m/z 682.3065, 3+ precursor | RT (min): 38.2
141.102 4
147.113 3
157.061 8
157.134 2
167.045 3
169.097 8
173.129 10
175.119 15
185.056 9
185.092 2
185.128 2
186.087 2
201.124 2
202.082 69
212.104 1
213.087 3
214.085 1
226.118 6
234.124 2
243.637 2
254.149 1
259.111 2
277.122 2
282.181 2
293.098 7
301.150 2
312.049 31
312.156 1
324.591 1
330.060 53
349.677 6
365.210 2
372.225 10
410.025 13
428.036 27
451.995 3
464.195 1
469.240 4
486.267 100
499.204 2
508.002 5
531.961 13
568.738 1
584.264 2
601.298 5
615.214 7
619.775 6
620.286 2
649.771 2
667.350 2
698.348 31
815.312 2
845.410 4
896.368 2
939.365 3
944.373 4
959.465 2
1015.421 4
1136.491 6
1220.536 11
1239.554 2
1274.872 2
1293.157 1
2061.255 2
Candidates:
- TVSHM[Oxidation]QDEAANFPDPVDR - 0.99
Formula: C85H129N25O32S
Precursor error: +1.0 ppm
Explained intensity: 37%
Bonds covered: 9 of 17
Neutral mass: 2043.898 Da
Residues the ladder does not order: T1-V2, S3-E8, P15-D17
Annotated peaks: [(173.129, "a2"), (175.119, "y1"), (201.124, "b2"), (243.637, "y4²⁺"), (301.150, "y5²⁺"), (312.156, "DPV internal"), (349.677, "y6²⁺"), (469.240, "y4-NH3"), (486.267, "y4"), (499.204, "b9-H2O²⁺"), (584.264, "y5-NH3"), (601.298, "y5"), (698.348, "y6"), (845.410, "y7"), (944.373, "b8"), (959.465, "y8"), (1015.421, "b9"), (1136.491, "b11-CH4SO")]

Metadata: Peptides were generated by digestion with trypsin.